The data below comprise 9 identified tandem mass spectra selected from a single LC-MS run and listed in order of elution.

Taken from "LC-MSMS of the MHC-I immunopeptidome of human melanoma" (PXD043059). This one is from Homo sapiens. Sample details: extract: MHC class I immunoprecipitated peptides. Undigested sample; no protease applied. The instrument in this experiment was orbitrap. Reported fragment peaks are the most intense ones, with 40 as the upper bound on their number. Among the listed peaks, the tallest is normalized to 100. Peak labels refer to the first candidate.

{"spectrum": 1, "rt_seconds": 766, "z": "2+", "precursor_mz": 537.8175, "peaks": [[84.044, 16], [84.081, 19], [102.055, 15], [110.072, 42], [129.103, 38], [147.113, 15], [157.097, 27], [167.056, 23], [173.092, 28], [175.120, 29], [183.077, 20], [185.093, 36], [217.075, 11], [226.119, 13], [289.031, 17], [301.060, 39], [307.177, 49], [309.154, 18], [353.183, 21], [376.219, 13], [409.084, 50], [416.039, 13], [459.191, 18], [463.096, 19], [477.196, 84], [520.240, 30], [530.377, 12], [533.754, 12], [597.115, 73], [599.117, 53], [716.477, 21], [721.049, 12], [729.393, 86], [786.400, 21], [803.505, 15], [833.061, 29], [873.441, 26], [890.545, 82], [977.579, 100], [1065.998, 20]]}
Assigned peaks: y9 at 977.579 | y8 at 890.545 | b2 at 185.093 | y1 at 175.120 | a2 at 157.097 | y6 at 716.477 | Imm-K-NH3 at 84.081 | y7 at 803.505 | y4 at 530.377
Call: PSSSSVVKKR - secure
PTMs: none | Matched intensity: 27%

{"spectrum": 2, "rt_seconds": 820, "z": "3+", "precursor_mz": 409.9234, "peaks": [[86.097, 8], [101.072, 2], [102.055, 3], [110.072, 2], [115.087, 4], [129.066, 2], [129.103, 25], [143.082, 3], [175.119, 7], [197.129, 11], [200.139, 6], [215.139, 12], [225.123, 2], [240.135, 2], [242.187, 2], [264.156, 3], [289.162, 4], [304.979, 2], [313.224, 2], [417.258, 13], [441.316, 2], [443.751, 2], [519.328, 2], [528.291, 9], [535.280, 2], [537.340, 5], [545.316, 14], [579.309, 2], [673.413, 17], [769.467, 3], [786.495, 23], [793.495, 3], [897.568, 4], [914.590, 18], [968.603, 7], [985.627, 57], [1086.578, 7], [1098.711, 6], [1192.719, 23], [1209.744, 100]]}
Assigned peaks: y8 at 985.627 | y6 at 786.495 | y7 at 914.590 | y5 at 673.413 | y4 at 545.316 | y3 at 417.258 | a2 at 215.139 | y4-NH3 at 528.291 | Imm-L/I at 86.097 | y8-NH3 at 968.603 | y1 at 175.119 | y9 at 1098.711 | internal AK at 200.139 | b5-H2O at 537.340 | y2 at 289.162 | y7-NH3 at 897.568 | y6-NH3 at 769.467 | a1 at 102.055 | b7-H2O at 793.495 | internal KI at 242.187 | b2-H2O at 225.123 | Imm-Q at 101.072 | internal LAK at 313.224 | internal AKIK at 441.316
Call: ELAKIKQKNR - secure
PTMs: none | Matched intensity: 55%

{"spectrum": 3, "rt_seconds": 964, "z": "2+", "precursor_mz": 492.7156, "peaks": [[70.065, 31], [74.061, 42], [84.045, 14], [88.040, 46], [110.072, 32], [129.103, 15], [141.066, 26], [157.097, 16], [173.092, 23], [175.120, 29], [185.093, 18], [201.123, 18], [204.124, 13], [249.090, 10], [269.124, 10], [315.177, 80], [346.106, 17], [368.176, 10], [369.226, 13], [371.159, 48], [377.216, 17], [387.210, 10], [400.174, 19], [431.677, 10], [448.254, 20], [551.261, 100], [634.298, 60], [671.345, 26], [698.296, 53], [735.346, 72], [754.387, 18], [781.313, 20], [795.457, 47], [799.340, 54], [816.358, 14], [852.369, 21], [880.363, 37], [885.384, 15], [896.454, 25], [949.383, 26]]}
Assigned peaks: y5 at 551.261 | y7-CH4SO at 735.346 | y6-CH4SO at 634.298 | y7 at 799.340 | y6 at 698.296 | Imm-T at 74.061 | y1 at 175.120 | y8-H2O at 852.369 | y4 at 448.254 | y7^2+ at 400.174 | y3 at 377.216 | y7-CH4SO^2+ at 368.176 | b3-H2O at 269.124
Call: NATM[Oxidation]CATTR - secure
PTMs: oxidation on M4 | Matched intensity: 43%

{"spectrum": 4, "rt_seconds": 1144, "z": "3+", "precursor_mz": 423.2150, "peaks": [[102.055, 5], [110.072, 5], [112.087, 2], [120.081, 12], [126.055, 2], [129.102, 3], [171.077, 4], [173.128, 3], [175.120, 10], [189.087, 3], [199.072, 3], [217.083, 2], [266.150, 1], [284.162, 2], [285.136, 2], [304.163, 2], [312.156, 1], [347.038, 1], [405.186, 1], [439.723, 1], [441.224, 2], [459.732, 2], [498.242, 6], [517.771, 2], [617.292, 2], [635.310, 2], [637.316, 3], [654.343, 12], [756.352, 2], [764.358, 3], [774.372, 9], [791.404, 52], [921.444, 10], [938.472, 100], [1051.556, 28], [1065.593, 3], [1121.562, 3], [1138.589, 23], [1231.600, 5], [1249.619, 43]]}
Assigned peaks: y7 at 938.472 | y6 at 791.404 | y8 at 1051.556 | y9 at 1138.589 | y5 at 654.343 | Imm-F at 120.081 | y1 at 175.120 | y7-NH3 at 921.444 | y6-NH3 at 774.372 | y4 at 498.242 | a1 at 102.055 | Imm-H at 110.072 | b2-H2O at 199.072 | y5-NH3 at 637.316 | y9-NH3 at 1121.562 | a2 at 189.087 | internal FH at 285.136 | Imm-R-NH3 at 112.087 | y2 at 304.163 | y3 at 441.224 | y8-NH3^2+ at 517.771 | b2 at 217.083 | b3-H2O at 312.156
Call: ESIFHRGHER - secure
PTMs: none | Matched intensity: 79%

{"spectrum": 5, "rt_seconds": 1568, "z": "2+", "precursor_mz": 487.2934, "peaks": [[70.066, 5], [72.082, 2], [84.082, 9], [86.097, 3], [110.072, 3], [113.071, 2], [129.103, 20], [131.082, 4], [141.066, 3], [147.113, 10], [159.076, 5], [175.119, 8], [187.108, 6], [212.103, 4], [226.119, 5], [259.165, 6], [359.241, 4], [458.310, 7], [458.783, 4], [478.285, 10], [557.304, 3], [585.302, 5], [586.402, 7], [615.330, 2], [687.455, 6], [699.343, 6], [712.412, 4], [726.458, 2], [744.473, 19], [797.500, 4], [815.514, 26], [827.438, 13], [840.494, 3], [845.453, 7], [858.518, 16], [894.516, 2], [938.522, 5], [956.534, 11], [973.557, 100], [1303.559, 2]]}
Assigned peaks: y8 at 815.514 | y7 at 744.473 | precursor-H2O^2+ at 478.285 | Imm-K-NH3 at 84.082 | y1 at 175.119 | y5 at 586.402 | y4 at 458.310 | y6 at 687.455 | b2 at 159.076 | b3-H2O at 212.103 | y3 at 359.241 | a2 at 131.082 | y8-H2O at 797.500 | y9^2+ at 458.783 | Imm-L/I at 86.097 | b2-H2O at 141.066 | Imm-V at 72.082 | y7-H2O at 726.458
Call: GTAGTKVALR - secure
PTMs: none | Matched intensity: 35%

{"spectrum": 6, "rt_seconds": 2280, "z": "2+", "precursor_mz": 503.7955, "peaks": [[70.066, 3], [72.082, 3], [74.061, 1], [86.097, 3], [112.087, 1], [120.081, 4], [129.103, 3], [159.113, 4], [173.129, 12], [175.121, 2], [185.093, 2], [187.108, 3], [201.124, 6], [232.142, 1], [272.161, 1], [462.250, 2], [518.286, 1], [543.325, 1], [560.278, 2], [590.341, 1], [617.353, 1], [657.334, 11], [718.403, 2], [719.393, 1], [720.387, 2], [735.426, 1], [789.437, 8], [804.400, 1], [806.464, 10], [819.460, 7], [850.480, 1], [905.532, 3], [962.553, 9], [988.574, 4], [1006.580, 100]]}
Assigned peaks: precursor at 1006.580 | a2 at 173.129 | y7 at 806.464 | y7-NH3 at 789.437 | b2 at 201.124 | Imm-F at 120.081 | Imm-V at 72.082 | y8 at 905.532 | y1 at 175.121 | y6-NH3 at 718.403 | a1 at 74.061 | b3 at 272.161 | y5-NH3 at 617.353 | y6 at 735.426 | y4-NH3 at 518.286 | y2 at 232.142 | Imm-R-NH3 at 112.087
Call: TVATVFRGR - secure
PTMs: none | Matched intensity: 73%

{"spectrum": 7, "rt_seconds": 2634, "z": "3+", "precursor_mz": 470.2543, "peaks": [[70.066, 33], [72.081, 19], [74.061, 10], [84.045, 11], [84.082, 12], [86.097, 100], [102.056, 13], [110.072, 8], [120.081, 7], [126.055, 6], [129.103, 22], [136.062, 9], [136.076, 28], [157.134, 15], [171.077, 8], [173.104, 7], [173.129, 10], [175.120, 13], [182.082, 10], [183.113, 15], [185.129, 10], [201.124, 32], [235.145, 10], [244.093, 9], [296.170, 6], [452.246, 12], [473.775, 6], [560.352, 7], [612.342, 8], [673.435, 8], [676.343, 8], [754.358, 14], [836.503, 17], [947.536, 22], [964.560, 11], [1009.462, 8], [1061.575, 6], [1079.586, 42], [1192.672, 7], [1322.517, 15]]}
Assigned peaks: Imm-L/I at 86.097 | y8 at 1079.586 | internal SI at 201.124 | Imm-Y at 136.076 | y1-H2O at 129.103 | y7-NH3 at 947.536 | y6 at 836.503 | internal SI-H2O at 183.113 | a1 at 102.056 | Imm-K-NH3 at 84.082 | y7 at 964.560 | Imm-E-H2O at 84.045 | y1^2+ at 74.061 | internal SI-CO at 173.129 | internal DQ at 244.093 | y5 at 673.435 | y9 at 1192.672 | y4 at 560.352 | y8-H2O at 1061.575 | y7-H2O^2+ at 473.775
Call: ESIDQYIERKK - secure
PTMs: none | Matched intensity: 63%

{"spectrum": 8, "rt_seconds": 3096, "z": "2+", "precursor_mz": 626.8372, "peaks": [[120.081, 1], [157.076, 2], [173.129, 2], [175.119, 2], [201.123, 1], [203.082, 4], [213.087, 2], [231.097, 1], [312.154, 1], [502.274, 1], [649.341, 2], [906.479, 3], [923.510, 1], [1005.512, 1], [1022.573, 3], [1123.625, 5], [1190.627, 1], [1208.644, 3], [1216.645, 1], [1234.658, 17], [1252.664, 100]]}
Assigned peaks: precursor at 1252.664 | y10 at 1123.625 | y8-NH3 at 906.479 | y9 at 1022.573 | y5-NH3 at 649.341 | y1 at 175.119 | b2-H2O at 213.087 | Imm-F at 120.081 | y8 at 923.510 | b2 at 231.097 | b3-H2O at 312.154 | y4-NH3 at 502.274
Call: ETVGSIFSRTR - probable
PTMs: none | Matched intensity: 79%

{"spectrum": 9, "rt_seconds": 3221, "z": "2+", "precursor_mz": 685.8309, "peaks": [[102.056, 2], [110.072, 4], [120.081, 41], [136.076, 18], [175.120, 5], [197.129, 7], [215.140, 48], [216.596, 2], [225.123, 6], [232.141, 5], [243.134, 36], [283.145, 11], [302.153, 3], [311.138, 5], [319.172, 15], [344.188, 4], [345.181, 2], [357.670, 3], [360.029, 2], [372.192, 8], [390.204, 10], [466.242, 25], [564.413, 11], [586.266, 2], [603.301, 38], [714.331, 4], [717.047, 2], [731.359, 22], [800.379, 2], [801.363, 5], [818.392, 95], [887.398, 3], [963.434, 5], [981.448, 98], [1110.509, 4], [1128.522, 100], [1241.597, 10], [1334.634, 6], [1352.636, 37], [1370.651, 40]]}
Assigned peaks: y9 at 1128.522 | y8 at 981.448 | y7 at 818.392 | a2 at 215.140 | Imm-F at 120.081 | precursor at 1370.651 | y5 at 603.301 | b2 at 243.134 | y4 at 466.242 | y6 at 731.359 | Imm-Y at 136.076 | y3 at 319.172 | internal FY-CO at 283.145 | y10 at 1241.597 | b3 at 390.204 | b3-H2O at 372.192 | b2-H2O at 225.123 | y1 at 175.120 | y2 at 232.141 | y7-NH3 at 801.363 | internal FY at 311.138 | y9-H2O at 1110.509 | y6-NH3 at 714.331 | Imm-H at 110.072 | y6-NH3^2+ at 357.670 | y5^2+ at 302.153 | b7-H2O at 887.398 | y7-H2O at 800.379 | a1 at 102.056
Call: ELFYSQHFSGR - secure
PTMs: none | Matched intensity: 89%